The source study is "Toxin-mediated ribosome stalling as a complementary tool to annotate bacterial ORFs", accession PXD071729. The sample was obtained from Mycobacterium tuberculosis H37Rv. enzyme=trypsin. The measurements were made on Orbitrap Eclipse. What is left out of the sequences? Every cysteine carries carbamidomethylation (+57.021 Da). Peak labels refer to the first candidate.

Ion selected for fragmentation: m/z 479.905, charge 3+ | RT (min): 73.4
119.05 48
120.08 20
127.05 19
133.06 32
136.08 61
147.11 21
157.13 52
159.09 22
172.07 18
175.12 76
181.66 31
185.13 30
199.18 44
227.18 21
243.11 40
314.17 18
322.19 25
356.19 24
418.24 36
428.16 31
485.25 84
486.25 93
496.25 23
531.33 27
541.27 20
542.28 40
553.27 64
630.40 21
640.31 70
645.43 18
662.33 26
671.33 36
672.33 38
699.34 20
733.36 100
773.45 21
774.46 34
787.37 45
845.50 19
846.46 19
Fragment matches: 175.12 is y1 +R, 496.25 is y4 +GYT, 553.27 is y5 +G, 640.31 is y6 +S, 662.33 is y12²⁺, 243.11 is b2 +NQ, 356.19 is b3 +L, 699.34 is b6 +LDD, 671.33 is a6, 136.08 is Y immonium
Candidate: NQLLDDVSGGYTR (0.99)
PTMs: none; Chemical formula: C60H96N18O23; Theoretical neutral mass: 1436.6896 Da; Cleavages seen: 8 of 12; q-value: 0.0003; Taxon: Mycobacterium tuberculosis; Measured neutral mass: 1436.693 Da; Residues whose order the peaks leave open: L4-D6, G10-T12